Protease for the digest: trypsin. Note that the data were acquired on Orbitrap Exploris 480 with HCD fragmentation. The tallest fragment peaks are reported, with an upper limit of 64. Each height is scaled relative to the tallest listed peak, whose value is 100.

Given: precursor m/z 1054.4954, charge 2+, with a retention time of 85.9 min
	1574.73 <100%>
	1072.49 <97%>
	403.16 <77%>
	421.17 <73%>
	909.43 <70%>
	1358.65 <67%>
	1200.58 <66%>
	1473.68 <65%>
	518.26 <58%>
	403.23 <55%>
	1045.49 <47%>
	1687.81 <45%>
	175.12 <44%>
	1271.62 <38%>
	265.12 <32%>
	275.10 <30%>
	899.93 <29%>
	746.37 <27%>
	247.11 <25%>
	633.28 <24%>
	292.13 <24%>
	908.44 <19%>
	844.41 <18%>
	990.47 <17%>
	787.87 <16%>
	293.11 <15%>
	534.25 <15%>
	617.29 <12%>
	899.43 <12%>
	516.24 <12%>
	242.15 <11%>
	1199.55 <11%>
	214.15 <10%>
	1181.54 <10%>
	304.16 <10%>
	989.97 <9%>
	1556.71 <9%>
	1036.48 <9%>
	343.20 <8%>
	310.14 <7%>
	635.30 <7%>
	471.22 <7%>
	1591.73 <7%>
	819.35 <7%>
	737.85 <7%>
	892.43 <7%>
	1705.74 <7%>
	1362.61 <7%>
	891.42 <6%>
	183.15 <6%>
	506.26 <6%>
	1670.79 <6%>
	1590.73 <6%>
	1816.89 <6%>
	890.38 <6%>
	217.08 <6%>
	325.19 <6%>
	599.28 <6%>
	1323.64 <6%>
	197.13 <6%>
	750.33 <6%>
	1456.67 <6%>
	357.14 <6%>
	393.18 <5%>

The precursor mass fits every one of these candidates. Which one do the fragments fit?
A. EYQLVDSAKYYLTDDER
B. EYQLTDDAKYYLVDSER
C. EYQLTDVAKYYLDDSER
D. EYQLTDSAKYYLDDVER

Choose D, EYQLTDSAKYYLDDVER. Compare the matched b and y ions: 12 for A, 15 for B, 15 for C and 28 for D.

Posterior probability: 99%
Annotation: y1 (175.12), internal QL-CO (214.15), internal TD (217.08), internal QL (242.15), a2 (265.12), b2-H2O (275.10), internal YQ (292.13), b2 (293.11), y2 (304.16), internal QLT-H2O (325.19), internal QLT (343.20), a3 (393.18), b3-H2O (403.16), y3 (403.23), b3 (421.17), a4 (506.26), b4-H2O (516.24), y4 (518.26), b4 (534.25), b5-H2O (617.29), y5 (633.28), b5 (635.30), y6 (746.37), b6 (750.33), y13^2 (787.87), b7-H2O (819.35), y14^2 (844.41), b8-H2O (890.38), y7-H2O (891.42), y15-H2O^2 (899.43), y15-NH3^2 (899.93), y15^2 (908.44), y7 (909.43), y16^2 (989.97), y16^2 13C (990.47), b9 (1036.48), p-H2O^2 (1045.49), y8 (1072.49), b10-H2O (1181.54), b10 (1199.55), y9 (1200.58), y10 (1271.62), y11 (1358.65), b11 (1362.61), y12 (1473.68), y13-H2O (1556.71), y13 (1574.73), b13 (1590.73), b13 13C (1591.73), y14-NH3 (1670.79), y14 (1687.81), b14 (1705.74)